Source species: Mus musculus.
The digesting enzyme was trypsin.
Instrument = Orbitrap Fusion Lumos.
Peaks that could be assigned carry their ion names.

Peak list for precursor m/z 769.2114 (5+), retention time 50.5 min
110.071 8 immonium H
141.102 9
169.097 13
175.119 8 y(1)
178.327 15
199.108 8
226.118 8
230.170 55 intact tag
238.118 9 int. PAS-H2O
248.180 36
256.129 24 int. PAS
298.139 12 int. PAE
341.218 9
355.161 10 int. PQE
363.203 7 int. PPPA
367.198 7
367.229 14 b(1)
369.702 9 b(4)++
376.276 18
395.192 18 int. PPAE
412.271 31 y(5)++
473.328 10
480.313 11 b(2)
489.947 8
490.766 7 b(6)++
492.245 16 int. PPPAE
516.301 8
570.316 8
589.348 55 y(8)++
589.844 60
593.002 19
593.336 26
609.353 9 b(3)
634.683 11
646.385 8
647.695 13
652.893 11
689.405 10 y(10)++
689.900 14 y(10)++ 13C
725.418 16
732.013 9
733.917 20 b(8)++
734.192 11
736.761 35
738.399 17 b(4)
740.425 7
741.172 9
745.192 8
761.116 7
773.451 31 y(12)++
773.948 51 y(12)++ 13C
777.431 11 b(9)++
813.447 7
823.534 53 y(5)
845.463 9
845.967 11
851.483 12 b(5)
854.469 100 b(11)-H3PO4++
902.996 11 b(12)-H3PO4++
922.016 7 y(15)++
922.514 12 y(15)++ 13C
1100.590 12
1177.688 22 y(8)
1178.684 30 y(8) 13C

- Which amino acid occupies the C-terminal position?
  Arginine (R).

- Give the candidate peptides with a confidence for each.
  (tmt)-HLEELEEK(tmt)SAT(ph)PPPAEPASLPQEPPK(tmt)PR, probability 95%

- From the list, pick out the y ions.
  y1, y5, y8, y10, y12 and y15.

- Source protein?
  Ras GTPase-activating protein-binding protein 2 (G3bp2, Q3U931), residues 217 to 244.